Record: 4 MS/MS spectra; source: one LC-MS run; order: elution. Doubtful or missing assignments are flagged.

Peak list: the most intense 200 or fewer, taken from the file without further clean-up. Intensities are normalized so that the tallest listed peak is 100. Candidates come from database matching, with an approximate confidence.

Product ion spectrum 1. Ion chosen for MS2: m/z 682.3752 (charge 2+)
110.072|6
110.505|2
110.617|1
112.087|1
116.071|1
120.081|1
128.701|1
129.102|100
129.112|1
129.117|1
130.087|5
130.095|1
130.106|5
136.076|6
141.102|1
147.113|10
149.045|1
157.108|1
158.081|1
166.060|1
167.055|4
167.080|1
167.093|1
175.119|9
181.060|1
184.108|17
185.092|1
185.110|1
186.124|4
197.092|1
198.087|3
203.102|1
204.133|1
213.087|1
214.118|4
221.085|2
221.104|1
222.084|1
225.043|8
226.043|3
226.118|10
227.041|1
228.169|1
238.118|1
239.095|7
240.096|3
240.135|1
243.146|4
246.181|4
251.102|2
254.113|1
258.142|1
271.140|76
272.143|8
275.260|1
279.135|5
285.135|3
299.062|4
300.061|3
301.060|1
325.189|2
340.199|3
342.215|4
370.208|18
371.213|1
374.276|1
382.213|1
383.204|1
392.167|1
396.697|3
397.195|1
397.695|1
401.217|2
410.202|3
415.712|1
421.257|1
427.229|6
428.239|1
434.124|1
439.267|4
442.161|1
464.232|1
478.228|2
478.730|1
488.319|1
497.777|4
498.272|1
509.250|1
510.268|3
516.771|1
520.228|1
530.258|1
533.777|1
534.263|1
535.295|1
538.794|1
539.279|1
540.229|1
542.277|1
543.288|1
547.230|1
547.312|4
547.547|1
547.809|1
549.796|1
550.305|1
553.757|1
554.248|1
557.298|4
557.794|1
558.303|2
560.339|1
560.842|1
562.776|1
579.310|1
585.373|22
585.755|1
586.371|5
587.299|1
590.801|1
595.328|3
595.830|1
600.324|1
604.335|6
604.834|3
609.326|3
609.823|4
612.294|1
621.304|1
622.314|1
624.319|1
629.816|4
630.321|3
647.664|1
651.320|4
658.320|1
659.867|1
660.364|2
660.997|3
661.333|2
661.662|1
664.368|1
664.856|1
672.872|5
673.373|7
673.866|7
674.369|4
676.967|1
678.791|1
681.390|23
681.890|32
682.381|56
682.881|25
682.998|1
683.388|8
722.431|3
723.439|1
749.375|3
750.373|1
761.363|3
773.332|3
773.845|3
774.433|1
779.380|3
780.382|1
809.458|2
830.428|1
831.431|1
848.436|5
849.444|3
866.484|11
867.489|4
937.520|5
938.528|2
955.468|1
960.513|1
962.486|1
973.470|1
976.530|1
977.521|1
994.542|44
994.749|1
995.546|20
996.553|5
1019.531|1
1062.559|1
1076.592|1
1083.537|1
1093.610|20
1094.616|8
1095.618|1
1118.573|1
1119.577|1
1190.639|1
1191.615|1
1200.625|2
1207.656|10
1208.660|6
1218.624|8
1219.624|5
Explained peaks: a(1) at 129.102; b(2) at 271.140; y(10) at 994.542; y(5) at 585.373; y(10) M+1 at 995.546; y(11) at 1093.610; b(3) at 370.208; y(8) at 866.484; y(12) at 1207.656; y(1) at 147.113; y(11) M+1 at 1094.616; b(2) M+1 at 272.143; precursor-NH3++ at 673.866; precursor-H2O++ at 673.373; H immonium at 110.072; y(12)++ at 604.335; y(12) M+1 at 1208.660; b(4) at 427.229; y(1)-NH3 at 130.087; y(10) M+2 at 996.553; y(5) M+1 at 586.371; y(9) at 937.520; int. NV-CO at 186.124; precursor-NH3++ M+1 at 674.369; y(2) at 246.181; y(8) M+1 at 867.489; b(12)++ M+1 at 609.823; y(11)++ at 547.312; a(3) at 342.215; a(2) at 243.146; int. NV at 214.118; int. PNKV at 439.267; y(10)++ at 497.777; b(4)-NH3 at 410.202; y(6) at 722.431; b(12)++ at 609.326; b(8) at 779.380; y(12)-H2O++ at 595.328; b(8)-H2O at 761.363; int. PNK at 340.199; y(12)++ M+1 at 604.834; y(9) M+1 at 938.528; y(7) at 809.458; y(10)-NH3 at 977.521; b(3) M+1 at 371.213; y(3) at 374.276; y(10)-H2O at 976.530; b(11) at 1118.573; b(8) M+1 at 780.382; y(11) M+2 at 1095.618; y(4) at 488.319; y(11)-NH3 at 1076.592; y(12)-H2O++ M+1 at 595.830; y(11)++ M+1 at 547.809; b(11) M+1 at 1119.577; y(11)-NH3++ at 538.794; b(2)-NH3 at 254.113; y(6) M+1 at 723.439; y(2)-H2O at 228.169; b(5) at 498.272
Assignment: [Carbamidomethyl]-VNVGAGSHPNKVK [0.80]
Neutral mass: 1362.736 Da

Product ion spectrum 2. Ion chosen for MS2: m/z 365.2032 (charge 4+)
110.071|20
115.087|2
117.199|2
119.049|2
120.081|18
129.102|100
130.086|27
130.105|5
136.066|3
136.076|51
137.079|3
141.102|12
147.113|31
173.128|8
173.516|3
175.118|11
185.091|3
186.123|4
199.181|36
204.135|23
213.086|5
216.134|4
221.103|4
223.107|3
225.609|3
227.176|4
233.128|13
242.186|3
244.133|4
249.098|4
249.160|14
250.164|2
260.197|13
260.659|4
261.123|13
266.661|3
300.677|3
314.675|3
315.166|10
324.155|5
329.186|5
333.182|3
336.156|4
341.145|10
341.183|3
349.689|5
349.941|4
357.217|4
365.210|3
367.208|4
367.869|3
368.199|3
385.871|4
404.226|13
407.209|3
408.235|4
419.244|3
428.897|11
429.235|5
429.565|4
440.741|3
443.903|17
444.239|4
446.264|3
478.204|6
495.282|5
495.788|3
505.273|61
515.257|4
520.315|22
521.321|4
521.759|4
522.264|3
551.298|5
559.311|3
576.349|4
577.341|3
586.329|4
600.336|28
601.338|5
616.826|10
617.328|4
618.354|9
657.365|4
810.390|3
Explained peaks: y(1)-H2O at 129.102; Y immonium at 136.076; y(1) at 147.113; y(1)-NH3 at 130.086; y(4) at 520.315; H immonium at 110.071; F immonium at 120.081; y(10)+++ at 443.903; y(2) at 260.197; y(9)++ at 616.826; int. PDQ at 341.145; b(3)-NH3 at 324.155; y(1)-H2O M+1 at 130.105; y(7)++ at 495.282; y(10)+++ M+1 at 444.239; y(4)++ at 260.659; y(9)++ M+1 at 617.328; y(4) M+1 at 521.321; y(10)++++ at 333.182; b(3) at 341.183; y(2)-H2O at 242.186; Y immonium M+1 at 137.079; y(8)++ at 559.311; b(6) at 810.390; y(7)++ M+1 at 495.788
Assignment: KPDQH[Carbamidomethyl]FKPYLK [0.70]
Neutral mass: 1456.784 Da

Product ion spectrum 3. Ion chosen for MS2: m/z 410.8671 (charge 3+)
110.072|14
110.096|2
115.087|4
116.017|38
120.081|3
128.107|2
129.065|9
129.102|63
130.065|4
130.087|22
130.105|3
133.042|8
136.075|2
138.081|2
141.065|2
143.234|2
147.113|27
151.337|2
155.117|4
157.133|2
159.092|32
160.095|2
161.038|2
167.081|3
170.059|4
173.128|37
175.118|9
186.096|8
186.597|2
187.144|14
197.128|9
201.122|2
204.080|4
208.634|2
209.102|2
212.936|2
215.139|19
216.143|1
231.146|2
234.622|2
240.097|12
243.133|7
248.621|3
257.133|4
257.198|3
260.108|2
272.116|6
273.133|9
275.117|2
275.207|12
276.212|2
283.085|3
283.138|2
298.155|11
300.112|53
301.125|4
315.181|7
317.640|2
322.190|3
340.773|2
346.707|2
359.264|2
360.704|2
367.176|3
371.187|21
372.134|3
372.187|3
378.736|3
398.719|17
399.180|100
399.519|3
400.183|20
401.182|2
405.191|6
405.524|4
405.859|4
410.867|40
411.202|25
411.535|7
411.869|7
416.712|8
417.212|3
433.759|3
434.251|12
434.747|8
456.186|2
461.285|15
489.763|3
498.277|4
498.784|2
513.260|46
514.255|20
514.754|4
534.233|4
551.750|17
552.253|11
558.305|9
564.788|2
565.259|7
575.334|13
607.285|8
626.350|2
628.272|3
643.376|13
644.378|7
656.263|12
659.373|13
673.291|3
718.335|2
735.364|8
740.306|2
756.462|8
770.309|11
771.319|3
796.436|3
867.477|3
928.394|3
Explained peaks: b(3) at 399.180; y(1)-H2O at 129.102; b(2) at 300.112; int. RVPC[Carbamidomethyl] at 513.260; precursor+++ at 410.867; a(1) at 116.017; W immonium at 159.092; y(1) at 147.113; precursor+++ M+1 at 411.202; y(1)-NH3 at 130.087; a(3) at 371.187; b(3) M+1 at 400.183; y(3) at 461.285; y(4) at 575.334; y(2) at 275.207; b(5) at 656.263; b(6) at 770.309; int. VP at 197.128; y(4)-NH3 at 558.305; y(6)++ at 416.712; C(cam) immonium at 133.042; y(5) at 735.364; precursor+++ M+2 at 411.535; int. WK at 315.181; precursor+++ M+3 at 411.869; precursor-NH3+++ at 405.191; a(2) at 272.116; precursor-NH3+++ M+1 at 405.524; precursor-NH3+++ M+2 at 405.859; b(8)-NH3++ at 534.233; y(1)-H2O M+1 at 130.105; b(2)-NH3 at 283.085; a(3) M+1 at 372.187; b(4)++ at 248.621; int. PC[Carbamidomethyl]N at 372.134; y(2)-H2O at 257.198; a(5) at 628.272; y(6)++ M+1 at 417.212; b(6) M+1 at 771.319; y(3)++ at 231.146; y(5)-NH3 at 718.335; W immonium M+1 at 160.095; y(2) M+1 at 276.212
Assignment: C[Pyro-carbamidomethyl]RVPC[Carbamidomethyl]NWKK [0.75]
Neutral mass: 1229.579 Da

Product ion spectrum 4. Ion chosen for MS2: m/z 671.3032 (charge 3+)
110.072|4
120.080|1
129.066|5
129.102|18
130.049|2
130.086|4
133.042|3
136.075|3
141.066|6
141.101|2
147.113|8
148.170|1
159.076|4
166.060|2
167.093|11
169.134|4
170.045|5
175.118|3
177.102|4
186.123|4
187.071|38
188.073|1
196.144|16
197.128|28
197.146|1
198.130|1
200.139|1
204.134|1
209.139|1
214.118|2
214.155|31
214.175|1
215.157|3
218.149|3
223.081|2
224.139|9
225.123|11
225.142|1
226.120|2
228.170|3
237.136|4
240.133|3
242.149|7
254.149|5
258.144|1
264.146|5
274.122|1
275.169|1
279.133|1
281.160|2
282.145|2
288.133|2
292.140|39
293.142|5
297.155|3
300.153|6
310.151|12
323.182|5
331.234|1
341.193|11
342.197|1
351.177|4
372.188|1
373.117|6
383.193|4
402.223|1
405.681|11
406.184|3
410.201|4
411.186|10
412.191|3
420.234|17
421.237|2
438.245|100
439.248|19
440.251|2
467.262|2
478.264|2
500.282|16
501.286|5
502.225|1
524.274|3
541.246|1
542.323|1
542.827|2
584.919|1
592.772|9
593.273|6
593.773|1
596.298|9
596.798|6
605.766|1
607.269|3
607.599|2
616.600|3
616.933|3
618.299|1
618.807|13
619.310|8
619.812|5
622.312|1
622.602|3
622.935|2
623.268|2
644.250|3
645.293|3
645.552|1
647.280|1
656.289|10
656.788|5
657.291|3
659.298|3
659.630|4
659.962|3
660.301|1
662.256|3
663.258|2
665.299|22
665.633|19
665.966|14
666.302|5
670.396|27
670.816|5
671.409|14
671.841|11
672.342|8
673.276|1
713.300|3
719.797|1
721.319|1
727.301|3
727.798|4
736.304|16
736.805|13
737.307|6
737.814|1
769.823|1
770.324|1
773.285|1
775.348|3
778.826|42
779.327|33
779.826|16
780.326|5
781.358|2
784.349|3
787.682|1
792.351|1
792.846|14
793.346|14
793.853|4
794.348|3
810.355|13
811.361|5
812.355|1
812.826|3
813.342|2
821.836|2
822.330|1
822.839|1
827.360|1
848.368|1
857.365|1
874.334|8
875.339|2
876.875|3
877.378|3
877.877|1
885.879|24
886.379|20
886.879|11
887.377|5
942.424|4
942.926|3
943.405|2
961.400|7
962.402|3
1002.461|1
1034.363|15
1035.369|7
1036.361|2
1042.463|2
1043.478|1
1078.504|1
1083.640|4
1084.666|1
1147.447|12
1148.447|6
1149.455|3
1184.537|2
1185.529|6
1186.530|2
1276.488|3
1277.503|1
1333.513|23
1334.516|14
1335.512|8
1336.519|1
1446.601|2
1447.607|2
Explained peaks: y(3) at 438.245; b(13)-H2O++ at 778.826; int. PH[Carbamidomethyl] at 292.140; int. GE at 187.071; b(13)-H2O++ M+1 at 779.327; a(2) at 214.155; y(14)++ at 885.879; precursor-H2O+++ at 665.299; y(14)++ M+1 at 886.379; y(3) M+1 at 439.248; precursor-H2O+++ M+1 at 665.633; y(1)-H2O at 129.102; y(3)-H2O at 420.234; y(11)++ at 736.304; b(13)-H2O++ M+2 at 779.826; precursor-H2O+++ M+2 at 665.966; y(12)++ M+1 at 793.346; y(12)++ at 792.846; y(6) at 810.355; y(11)++ M+1 at 736.805; b(2)-NH3 at 225.123; y(2) at 341.193; y(14)++ M+2 at 886.879; y(6)++ at 405.681; b(4)-NH3 at 411.186; y(10)++ at 656.289; b(10)-H2O++ at 592.772; b(2)-H2O at 224.139; y(1) at 147.113; b(2) at 242.149; int. LGE at 300.153; int. DPC[Carbamidomethyl] at 373.117; b(10)-H2O++ M+1 at 593.273; y(11)++ M+2 at 737.307; y(6) M+1 at 811.361; y(10)++ M+1 at 656.788; b(13)-H2O++ M+3 at 780.326; precursor-H2O+++ M+3 at 666.302; y(14)++ M+3 at 887.377; y(2)-H2O at 323.182; int. PH[Carbamidomethyl] M+1 at 293.142; int. PH[Carbamidomethyl]-CO at 264.146; H immonium at 110.072; b(4)-H2O at 410.201; y(1)-NH3 at 130.086; y(15)++ at 942.424; y(11)-NH3++ at 727.798; y(12)++ M+2 at 793.853; int. GE-CO at 159.076; y(14)-H2O++ M+1 at 877.378; y(6)++ M+1 at 406.184; b(5)-NH3 at 524.274; y(5) at 713.300; y(11)-H2O++ at 727.301; a(2) M+1 at 215.157; y(15)++ M+1 at 942.926; C(cam) immonium at 133.042; y(14)-H2O++ at 876.875; y(12)++ M+3 at 794.348; y(10)++ M+2 at 657.291; b(4)-NH3 M+1 at 412.191; y(3) M+2 at 440.251; b(3)-NH3 at 282.145; b(10)-H2O at 1184.537; y(3)-H2O M+1 at 421.237; b(3)-H2O at 281.160; y(9)++ at 605.766; int. GE M+1 at 188.073; y(13)++ at 857.365; int. LC[Carbamidomethyl] at 274.122; b(2)-H2O M+1 at 225.142; y(11)++ M+3 at 737.814; y(10)-H2O++ at 647.280; b(12)-H2O++ at 721.319; y(14)-H2O++ M+2 at 877.877; int. TERD at 502.225; y(13)-H2O++ at 848.368; y(8)++ at 541.246; b(10)-H2O++ M+2 at 593.773; y(6)-H2O at 792.351; y(2) M+1 at 342.197
Assignment: QLGELC[Carbamidomethyl]TERDPC[Carbamidomethyl]DPH[Carbamidomethyl]K [0.90]
Elemental formula: C81H130N26O30S2; Calculated mass: 2010.8888 Da; Error: -0.5 ppm; Bond coverage: 13 of 15; Neutral mass: 2010.888 Da

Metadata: The biological material was derived from Homo sapiens. Sample conditions: strain: LN308 glioblastoma cell line; material: conditioned medium (secretome); medium: serum-free DMEM; extract: ethanol-precipitated proteins, tryptic digest. The sample was digested using trypsin. Instrument used: Q Exactive. Fragmentation used: HCD.